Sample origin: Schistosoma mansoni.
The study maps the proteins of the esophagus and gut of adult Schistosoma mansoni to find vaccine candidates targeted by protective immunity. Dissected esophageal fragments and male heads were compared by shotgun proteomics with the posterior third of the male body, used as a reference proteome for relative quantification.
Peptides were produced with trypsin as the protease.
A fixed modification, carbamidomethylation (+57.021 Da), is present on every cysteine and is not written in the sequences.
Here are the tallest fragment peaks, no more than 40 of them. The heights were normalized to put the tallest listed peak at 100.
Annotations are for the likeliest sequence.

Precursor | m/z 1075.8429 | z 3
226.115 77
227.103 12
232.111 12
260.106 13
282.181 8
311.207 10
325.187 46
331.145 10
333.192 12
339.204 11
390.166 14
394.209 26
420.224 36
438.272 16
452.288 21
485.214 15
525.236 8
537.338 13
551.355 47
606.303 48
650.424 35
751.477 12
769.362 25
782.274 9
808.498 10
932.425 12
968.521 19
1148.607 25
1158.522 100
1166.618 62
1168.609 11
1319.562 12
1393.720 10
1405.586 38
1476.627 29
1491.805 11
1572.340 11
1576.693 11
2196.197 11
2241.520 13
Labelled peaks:
y_8+ 1158.522
b_12+ 1166.618
y_4+ 606.303
b_6+ 551.355
int PQV 325.187
y_10+ 1405.586
y_3+ 420.224
b_7+ 650.424
y_11+ 1476.627
b_12-H2O+ 1148.607
y_5+ 769.362
b_5+ 452.288
b_10+ 968.521
int PQVC 485.214
int PEY 390.166
int VC 260.106
int VC-CO 232.111
int PE 227.103
b_8+ 751.477
y_6+ 932.425
y_2+ 333.192
b_4+ 339.204
a_4+ 311.207
int CVA 331.145
b_9+ 808.498
int PAL 282.181
Best candidate: LGPALVVTGCPTPQVCVASCPEYYWSWK
Match probability: 0.99
Modified residues: only the fixed ones
Chemical formula: C147H217N35O41S3
Calculated monoisotopic mass: 3224.5133 Da
Precursor error: -2.0 ppm
Matched intensity: 74%
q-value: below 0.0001
Species: Schistosoma mansoni